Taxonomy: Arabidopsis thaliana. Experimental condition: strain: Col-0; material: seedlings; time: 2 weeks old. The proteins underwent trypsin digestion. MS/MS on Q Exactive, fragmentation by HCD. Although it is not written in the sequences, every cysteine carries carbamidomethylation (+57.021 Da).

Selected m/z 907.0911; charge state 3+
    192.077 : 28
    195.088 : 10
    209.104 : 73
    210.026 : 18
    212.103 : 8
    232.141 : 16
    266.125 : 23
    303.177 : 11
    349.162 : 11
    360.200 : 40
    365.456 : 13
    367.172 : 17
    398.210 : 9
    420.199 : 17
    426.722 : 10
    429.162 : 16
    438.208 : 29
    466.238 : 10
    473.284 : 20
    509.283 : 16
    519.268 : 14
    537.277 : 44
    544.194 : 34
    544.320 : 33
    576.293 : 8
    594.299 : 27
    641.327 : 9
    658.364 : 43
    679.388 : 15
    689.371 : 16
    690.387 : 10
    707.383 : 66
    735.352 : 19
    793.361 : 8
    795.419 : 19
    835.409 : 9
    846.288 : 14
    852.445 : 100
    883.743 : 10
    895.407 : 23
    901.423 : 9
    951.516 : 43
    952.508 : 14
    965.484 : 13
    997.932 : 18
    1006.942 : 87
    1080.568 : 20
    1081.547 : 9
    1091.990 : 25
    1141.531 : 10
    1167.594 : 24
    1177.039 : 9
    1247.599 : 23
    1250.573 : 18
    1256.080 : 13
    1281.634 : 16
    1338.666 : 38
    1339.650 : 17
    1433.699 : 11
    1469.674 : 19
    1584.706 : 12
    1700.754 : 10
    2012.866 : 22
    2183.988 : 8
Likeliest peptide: AHGTAVGLPSEDDMGNSEVGHNALGAGR
Reliability: 99%
Modified residues: none | Precursor error: +3.6 ppm | Backbone bonds with an ion: 22 of 27 | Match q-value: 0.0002 | Observed mass: 2718.251 Da | Residues whose order the peaks leave open: A1-H2, P9-D12, G27-R28
What each peak is: 852.445 -> y9+, 1006.942 -> y20++, 209.104 -> b2+, 707.383 -> b8+, 537.277 -> b6+, 658.364 -> y7+, 951.516 -> y10+, 360.200 -> y4+, 1338.666 -> y14+, 544.320 -> y6+, 438.208 -> b5+, 594.299 -> b7+, 1091.990 -> y22++, 1167.594 -> y12+, 266.125 -> b3+, 2012.866 -> y20+, 473.284 -> y5+, 1080.568 -> y11+, 795.419 -> y8+, 735.352 -> y15++, 1469.674 -> y15+, 1250.573 -> b13+, 997.932 -> y20-H2O++, 367.172 -> b4+, 420.199 -> b5-H2O+, 689.371 -> b8-H2O+, 232.141 -> y2+, 1281.634 -> y13+, 509.283 -> a6+, 429.162 -> int(PSED), 679.388 -> a8+, 519.268 -> b6-H2O+, 1256.080 -> y26++, 1584.706 -> y16+, 349.162 -> b4-H2O+, 303.177 -> y3+, 1141.531 -> y23++, 195.088 -> int(HG), 426.722 -> y9++, 1177.039 -> y24++, 641.327 -> y13++, 901.423 -> precursor-NH3+++, 398.210 -> y8++, 835.409 -> y9-NH3+, 576.293 -> b7-H2O+